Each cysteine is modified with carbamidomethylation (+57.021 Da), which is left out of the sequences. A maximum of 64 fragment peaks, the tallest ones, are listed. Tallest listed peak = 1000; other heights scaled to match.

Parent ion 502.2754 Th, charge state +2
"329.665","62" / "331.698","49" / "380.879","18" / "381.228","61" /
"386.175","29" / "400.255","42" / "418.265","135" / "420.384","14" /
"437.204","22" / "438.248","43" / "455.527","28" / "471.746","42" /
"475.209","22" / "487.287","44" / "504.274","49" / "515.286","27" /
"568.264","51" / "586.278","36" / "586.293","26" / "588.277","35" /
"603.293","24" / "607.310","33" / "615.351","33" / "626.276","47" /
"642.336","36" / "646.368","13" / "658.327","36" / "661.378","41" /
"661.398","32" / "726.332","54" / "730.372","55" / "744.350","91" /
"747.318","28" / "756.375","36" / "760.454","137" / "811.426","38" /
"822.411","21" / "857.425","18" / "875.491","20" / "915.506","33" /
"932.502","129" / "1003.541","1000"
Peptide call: AGDVKDASLK [99%]
Modified residues: none
Elemental formula: C42H74N12O16
Theoretical neutral mass: 1002.5346 Da
Mass error: +1.7 ppm
Bond coverage: 7 of 9
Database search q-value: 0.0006
From protein: DNA-directed RNA polymerase subunit beta (rpoB, A5FIJ3)
Position in protein: 875-884
Measured neutral mass: 1002.536 Da
Interpreted peaks: y_4 418.265, y_6 661.378, y_7 760.454, y_8 875.491, y_8^2+ 438.248, y_9 932.502, b_6 586.278, b_8 744.350, b_9 857.425, y_4-H2O 400.255, y_5-H2O 515.286, b_6-H2O 568.264, b_8-H2O 726.332, p 1003.541

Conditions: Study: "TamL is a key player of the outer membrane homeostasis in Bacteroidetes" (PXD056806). Organism(s): Flavobacterium johnsoniae. Sample details: medium: CYE medium. Digestion of the proteins employed trypsin. Tandem mass spectra were obtained on timsTOF Pro.